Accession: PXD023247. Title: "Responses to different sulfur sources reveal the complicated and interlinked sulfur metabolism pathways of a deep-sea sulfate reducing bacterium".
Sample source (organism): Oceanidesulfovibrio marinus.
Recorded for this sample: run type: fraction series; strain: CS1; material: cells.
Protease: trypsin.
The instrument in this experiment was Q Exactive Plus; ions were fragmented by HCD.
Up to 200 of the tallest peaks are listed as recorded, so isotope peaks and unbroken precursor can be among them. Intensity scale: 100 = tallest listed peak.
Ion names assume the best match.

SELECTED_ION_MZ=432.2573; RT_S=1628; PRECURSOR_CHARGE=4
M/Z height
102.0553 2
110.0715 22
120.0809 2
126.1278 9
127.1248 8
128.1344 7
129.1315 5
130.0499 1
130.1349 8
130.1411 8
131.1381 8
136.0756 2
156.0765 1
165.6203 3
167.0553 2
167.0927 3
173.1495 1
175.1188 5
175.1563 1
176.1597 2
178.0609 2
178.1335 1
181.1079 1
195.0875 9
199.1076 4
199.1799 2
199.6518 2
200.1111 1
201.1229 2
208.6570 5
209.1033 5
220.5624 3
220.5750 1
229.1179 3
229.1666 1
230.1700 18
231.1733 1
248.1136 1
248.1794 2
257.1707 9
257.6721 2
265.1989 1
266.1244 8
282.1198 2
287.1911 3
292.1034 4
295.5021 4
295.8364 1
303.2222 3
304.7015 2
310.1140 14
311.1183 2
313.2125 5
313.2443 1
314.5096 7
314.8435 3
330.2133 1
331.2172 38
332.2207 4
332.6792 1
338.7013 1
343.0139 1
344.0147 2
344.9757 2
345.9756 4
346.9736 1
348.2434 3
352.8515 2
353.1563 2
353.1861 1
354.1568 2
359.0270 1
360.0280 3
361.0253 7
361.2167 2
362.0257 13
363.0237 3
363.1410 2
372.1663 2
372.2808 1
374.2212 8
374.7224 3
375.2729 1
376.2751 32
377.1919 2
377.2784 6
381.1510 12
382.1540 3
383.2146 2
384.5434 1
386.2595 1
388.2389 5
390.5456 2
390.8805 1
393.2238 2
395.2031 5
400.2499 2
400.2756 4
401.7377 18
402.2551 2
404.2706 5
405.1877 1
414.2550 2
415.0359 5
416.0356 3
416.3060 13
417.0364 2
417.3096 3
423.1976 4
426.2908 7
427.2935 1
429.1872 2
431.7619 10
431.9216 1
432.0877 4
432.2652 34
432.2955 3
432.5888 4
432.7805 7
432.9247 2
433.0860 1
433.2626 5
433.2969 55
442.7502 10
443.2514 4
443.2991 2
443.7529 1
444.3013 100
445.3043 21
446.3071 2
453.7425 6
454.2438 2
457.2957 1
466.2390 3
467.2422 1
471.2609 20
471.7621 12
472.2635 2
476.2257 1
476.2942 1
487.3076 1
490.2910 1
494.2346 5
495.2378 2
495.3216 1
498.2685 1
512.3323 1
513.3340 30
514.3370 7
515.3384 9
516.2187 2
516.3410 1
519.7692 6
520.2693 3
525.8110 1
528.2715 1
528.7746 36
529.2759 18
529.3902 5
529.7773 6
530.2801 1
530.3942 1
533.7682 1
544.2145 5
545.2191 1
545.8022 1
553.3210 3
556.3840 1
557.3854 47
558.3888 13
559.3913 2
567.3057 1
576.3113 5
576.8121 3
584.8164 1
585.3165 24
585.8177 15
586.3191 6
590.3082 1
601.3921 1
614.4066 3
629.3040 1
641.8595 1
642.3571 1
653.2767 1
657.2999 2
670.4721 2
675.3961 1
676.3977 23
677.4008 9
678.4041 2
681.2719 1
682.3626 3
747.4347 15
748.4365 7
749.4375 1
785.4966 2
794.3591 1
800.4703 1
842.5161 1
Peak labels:
444.3013 → b2
557.3854 → b3
331.2172 → b1
528.7746 → y7^2
376.2751 → y1
513.3340 → y2
585.3165 → y8^2
676.3977 → y3
110.0715 → imm(H)
445.3043 → b2 M+1
471.2609 → y6^2
230.1700 → tag ion
529.2759 → y7^2 M+1
747.4347 → y4
585.8177 → y8^2 M+1
310.1140 → int(DGH)
558.3888 → b3 M+1
416.3060 → a2
381.1510 → int(DGHA)
471.7621 → y6^2 M+1
442.7502 → y5^2
677.4008 → y3 M+1
257.1707 → y2^2
126.1278 → reporter
195.0875 → int(GH)
131.1381 → reporter
130.1349 → reporter
130.1411 → reporter
127.1248 → reporter
374.2212 → y4^2
266.1244 → int(GHA)
514.3370 → y2 M+1
128.1344 → reporter
748.4365 → y4 M+1
314.5096 → y6^3
426.2908 → b2-H2O
377.2784 → y1 M+1
519.7692 → y7-H2O^2
586.3191 → y8^2 M+2
529.7773 → y7^2 M+2
209.1033 → int(HA)
129.1315 → reporter
576.3113 → y8-H2O^2
529.3902 → a3
332.2207 → b1 M+1
443.2514 → y5^2 M+1
423.1976 → int(LDGH)
295.5021 → y5^3
167.0927 → int(GH-CO)
303.2222 → a1
417.3096 → a2 M+1
314.8435 → y6^3 M+1
382.1540 → int(DGHA) M+1
374.7224 → y4^2 M+1
229.1179 → int(LD)
520.2693 → y7-H2O^2 M+1
576.8121 → y8-H2O^2 M+1
446.3071 → b2 M+2
352.8515 → y7^3
472.2635 → y6^2 M+2
678.4041 → y3 M+2
559.3913 → b3 M+2
311.1183 → int(DGH) M+1
670.4721 → b4
136.0756 → imm(Y)
390.5456 → y8^3
372.1663 → int(HAY)
785.4966 → b5
201.1229 → int(LD-CO)
429.1872 → int(GHAY)
257.6721 → y2^2 M+1
490.2910 → b7^2
231.1733 → tag ion M+1
641.8595 → y9^2
525.8110 → b8^2
495.3216 → y2-H2O
353.1861 → y7^3 M+1
427.2935 → b2-H2O M+1
390.8805 → y8^3 M+1
295.8364 → y5^3 M+1
443.7529 → y5^2 M+2
642.3571 → y9^2 M+1
181.1079 → int(HA-CO)
530.2801 → y7^2 M+3
749.4375 → y4 M+2
338.7013 → y3^2
530.3942 → a3 M+1
842.5161 → b6
Shortlist: {"[TMT6plex]-TIILDGHAYHK[TMT6plex]": "99%"}
Mods: a TMT 6/10/11-plex tag on the N-terminus and a TMT 6/10/11-plex tag on K11
Molecular formula: C74[13C]8H130N18[15N]2O20
Monoisotopic mass: 1724.9979 Da
Error: +1.2 ppm
Matched intensity: 67%
Cleavages seen: 10 of 10
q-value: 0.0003
Organism: Oceanidesulfovibrio marinus
Measured neutral mass: 1725.000 Da